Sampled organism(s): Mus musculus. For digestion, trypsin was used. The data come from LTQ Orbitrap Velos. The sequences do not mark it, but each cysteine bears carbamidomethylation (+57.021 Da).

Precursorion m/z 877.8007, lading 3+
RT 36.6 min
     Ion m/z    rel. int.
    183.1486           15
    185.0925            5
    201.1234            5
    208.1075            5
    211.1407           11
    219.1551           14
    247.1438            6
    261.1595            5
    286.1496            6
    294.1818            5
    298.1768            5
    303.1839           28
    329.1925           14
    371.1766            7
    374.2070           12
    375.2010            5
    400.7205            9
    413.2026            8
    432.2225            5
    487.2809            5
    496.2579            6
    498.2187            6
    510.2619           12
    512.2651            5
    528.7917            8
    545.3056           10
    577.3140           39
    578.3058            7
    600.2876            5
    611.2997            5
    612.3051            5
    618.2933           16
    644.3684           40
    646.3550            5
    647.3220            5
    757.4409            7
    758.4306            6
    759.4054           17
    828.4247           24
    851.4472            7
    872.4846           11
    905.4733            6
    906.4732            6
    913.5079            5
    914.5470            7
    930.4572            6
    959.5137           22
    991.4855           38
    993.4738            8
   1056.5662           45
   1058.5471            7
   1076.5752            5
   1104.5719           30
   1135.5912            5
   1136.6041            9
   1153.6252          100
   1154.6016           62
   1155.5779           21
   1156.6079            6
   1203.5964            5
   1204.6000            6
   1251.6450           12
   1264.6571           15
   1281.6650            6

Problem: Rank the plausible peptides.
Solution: KTDLCPIYIFVQPPSLDVLEQR
Estimated confidence: very strong
Competing matches: nothing close

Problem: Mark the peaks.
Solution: y(10) (1153.6252); y(9) (1056.5662); y(5) (644.3684); y(10)(2+) (577.3140); b(8) (991.4855); b(9) (1104.5719); b(7) (828.4247); y(8) (959.5137); y(6) (759.4054); b(5) (618.2933); y(11)-NH3 (1264.6571); b(10) (1251.6450); int(PIY) (374.2070); y(7) (872.4846); y(4) (545.3056); y(10)-NH3 (1136.6041); y(9)(2+) (528.7917); int(PSLD) (413.2026); int(LCP) (371.1766); b(8)(2+) (496.2579); int(FV) (247.1438); y(11) (1281.6650); y(2)-NH3 (286.1496); b(20)-NH3(2+) (1156.6079); int(IF) (261.1595); y(10)-H2O (1135.5912); int(FVQ) (375.2010); y(3) (432.2225); int(SL) (201.1234); a(9) (1076.5752); int(PS) (185.0925); int(PSL) (298.1768); b(5)-H2O (600.2876)

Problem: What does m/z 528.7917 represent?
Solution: m/z: 528.7917 | Ion: y(9)(2+) | Description: the last 9 residues (PSLDVLEQR), charge 2+